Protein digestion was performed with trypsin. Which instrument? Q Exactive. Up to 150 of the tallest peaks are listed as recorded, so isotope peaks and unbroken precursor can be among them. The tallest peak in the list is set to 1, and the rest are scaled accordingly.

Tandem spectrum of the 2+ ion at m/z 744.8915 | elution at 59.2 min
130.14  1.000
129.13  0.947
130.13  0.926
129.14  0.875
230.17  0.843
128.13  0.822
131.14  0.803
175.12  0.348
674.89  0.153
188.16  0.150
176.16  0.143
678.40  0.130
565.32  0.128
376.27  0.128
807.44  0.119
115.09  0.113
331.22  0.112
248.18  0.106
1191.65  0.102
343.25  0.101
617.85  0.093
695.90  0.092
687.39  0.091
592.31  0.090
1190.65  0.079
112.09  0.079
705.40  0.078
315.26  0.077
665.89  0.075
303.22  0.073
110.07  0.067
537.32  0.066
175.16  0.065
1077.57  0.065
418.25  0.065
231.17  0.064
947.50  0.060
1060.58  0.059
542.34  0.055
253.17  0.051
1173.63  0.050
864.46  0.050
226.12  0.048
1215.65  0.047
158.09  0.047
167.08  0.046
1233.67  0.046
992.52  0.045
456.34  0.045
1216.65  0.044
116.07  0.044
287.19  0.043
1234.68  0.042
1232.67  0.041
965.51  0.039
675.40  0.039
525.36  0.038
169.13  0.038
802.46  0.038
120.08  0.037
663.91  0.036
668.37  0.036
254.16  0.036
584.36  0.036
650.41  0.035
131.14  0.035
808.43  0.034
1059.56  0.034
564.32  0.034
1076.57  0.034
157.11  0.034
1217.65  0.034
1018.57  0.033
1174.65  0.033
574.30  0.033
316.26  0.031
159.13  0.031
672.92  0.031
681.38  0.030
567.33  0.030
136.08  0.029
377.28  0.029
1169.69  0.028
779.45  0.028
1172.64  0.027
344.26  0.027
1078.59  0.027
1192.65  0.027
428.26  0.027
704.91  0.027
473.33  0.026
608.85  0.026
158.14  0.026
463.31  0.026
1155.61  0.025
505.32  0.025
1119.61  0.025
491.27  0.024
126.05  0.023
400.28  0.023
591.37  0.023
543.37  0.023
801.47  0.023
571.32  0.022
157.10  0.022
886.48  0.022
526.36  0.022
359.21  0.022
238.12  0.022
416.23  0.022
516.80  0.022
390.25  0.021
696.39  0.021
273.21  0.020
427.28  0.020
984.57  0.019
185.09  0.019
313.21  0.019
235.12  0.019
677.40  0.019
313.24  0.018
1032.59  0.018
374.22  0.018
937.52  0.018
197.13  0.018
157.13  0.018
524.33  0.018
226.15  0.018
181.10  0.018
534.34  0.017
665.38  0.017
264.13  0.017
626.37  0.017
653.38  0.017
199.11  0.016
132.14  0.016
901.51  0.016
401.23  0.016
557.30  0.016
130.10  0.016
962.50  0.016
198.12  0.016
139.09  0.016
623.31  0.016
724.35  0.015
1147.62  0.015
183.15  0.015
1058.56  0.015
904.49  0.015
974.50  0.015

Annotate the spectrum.
y1 +R	175.12
b1 +(tmt)-T	331.22
b2 +S	418.25
b3 +F	565.32
b4 +L	678.40
b5 +E	807.44
b6 +G	864.46
y1-H2O	157.11
y1-NH3	158.09
y2-H2O	313.21
y3-NH3	427.28
y5-H3PO4	584.36
b7-H3PO4	947.50
b8-H3PO4	1060.58
b9-H3PO4(2+)	608.85
a1	303.22
a2	390.25
a3	537.32
a4	650.41
a5	779.45
precursor-H3PO4(2+)	695.90
imm(R-NH3)	112.09
imm(F)	120.08
tag ion	230.17
tag reporter	128.13
tag reporter	129.13
tag reporter	129.14
tag reporter	130.13
tag reporter	130.14
tag reporter	131.14
tag reporter	131.14
tag reporter isotope	132.14
tag ion isotope	231.17

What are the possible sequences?
(tmt)-TSFLEGT(ph)LRR 0.99

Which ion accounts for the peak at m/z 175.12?
Ion: y1. m/z: 175.12. Corresponds to the last residue (R), charge 1+.

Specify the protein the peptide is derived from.
Unconventional myosin-X (MYO10, Q9HD67), residues 1882 to 1891.

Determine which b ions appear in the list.
b1, b2, b3, b4, b5 and b6.